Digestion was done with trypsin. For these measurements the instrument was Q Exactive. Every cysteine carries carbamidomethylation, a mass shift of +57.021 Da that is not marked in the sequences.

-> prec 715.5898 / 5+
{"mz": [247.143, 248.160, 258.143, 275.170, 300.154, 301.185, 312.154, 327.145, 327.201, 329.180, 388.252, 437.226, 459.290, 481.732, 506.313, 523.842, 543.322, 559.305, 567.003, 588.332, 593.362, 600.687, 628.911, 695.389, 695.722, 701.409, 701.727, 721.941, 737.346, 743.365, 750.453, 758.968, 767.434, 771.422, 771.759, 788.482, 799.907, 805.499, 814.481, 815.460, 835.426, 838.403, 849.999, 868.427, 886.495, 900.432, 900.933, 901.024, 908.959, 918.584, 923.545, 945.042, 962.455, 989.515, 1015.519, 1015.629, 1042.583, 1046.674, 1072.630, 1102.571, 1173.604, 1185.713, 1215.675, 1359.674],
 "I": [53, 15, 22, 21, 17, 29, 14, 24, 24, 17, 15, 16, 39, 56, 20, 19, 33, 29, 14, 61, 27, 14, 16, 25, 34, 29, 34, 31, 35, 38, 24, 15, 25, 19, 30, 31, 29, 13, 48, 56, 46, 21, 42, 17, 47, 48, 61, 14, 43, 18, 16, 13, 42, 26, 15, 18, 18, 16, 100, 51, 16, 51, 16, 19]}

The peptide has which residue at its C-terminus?
Lysine, symbol K.

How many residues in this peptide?
34 residues in total.

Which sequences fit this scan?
{"KRPVPLNIKPIGEGQATSNTIDAASEANLEALQK": "very high"}

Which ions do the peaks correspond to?
258.143 y2-NH3; 275.170 y2; 300.154 IGE internal; 329.180 NTI internal; 388.252 y3; 459.290 y4; 523.842 b9^2; 543.322 b15^3; 567.003 b16^3; 588.332 y5; 600.687 b17^3; 628.911 b11^2; 701.409 y6; 721.941 b13^2; 750.453 b14^2; 805.499 b7; 814.481 b15^2; 815.460 y7; 835.426 y16-H2O^2; 849.999 b16^2; 886.495 y8; 918.584 b8; 1042.583 b20-H2O^2; 1046.674 b9; 1102.571 y10; 1173.604 y11; 1359.674 y13